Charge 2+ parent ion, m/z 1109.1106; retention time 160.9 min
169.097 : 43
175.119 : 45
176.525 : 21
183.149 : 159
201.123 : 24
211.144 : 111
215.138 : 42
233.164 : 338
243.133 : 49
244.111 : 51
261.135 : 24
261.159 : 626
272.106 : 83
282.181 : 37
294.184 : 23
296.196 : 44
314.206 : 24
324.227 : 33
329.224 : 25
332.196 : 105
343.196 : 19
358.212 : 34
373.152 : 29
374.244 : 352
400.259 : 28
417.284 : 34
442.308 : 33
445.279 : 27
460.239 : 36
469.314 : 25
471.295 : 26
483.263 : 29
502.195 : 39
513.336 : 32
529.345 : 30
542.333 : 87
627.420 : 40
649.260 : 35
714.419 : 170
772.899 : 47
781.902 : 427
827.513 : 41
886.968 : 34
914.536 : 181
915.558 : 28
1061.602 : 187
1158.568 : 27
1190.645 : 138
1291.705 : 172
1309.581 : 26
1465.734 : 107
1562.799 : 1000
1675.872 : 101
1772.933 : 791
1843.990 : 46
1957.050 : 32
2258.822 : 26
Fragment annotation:
- internal-AP, 169.097
- y1, 175.119
- internal-PL-CO, 183.149
- internal-SL, 201.123
- internal-PL, 211.144
- a2, 233.164
- internal-PC[Propionamide]-CO, 244.111
- b2, 261.159
- internal-PC[Propionamide], 272.106
- internal-LAP, 282.181
- internal-FLA, 332.196
- internal-PC[Propionamide]T, 373.152
- b3, 374.244
- a4, 417.284
- b4, 445.279
- internal-PC[Propionamide]TE, 502.195
- y4, 529.345
- b5, 542.333
- internal-PC[Propionamide]TEF, 649.260
- y6, 714.419
- y13-H2O++, 772.899
- y13++, 781.902
- y7, 827.513
- y15++, 886.968
- y8, 914.536
- y9, 1061.602
- y10, 1190.645
- y11, 1291.705
- y12, 1465.734
- y13, 1562.799
- y14, 1675.872
- y15, 1772.933
- y16, 1843.990
- y17, 1957.050
Matches:
#1 LFLAPLPC[Propionamide]TEFSLGQQLLR: 90%
Modified residues: propionamide on C8
Chemical formula: C103H165N25O27S
Calculated mass: 2216.2027 Da
Explained intensity: 89%
Bond coverage: 14 of 18
Stretches of unproven order: L1-F2, G14-Q15, Q16-L18

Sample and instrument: The sample was prepared from Mus musculus. The study asks how Anks3 mediates cilia-dependent polycystin signaling in the kidney. Anks3 was immunoprecipitated from primary kidney cell cultures of an inducible Pkd1 conditional mouse line, with (Pkd1 knockout) or without (wild type) in vitro doxycycline induction, three mice each. The Anks3 interactors and phosphorylation changes were compared by label-free proteomics. Sample details: strain: Pkd1 flox/flox; Pax8rtTA; TetOCre; material: primary kidney cell culture; extract: anti-Anks3 immunoprecipitate, 75 kDa gel band. Proteolysis: trypsin. Acquisition was done on Q Exactive Plus.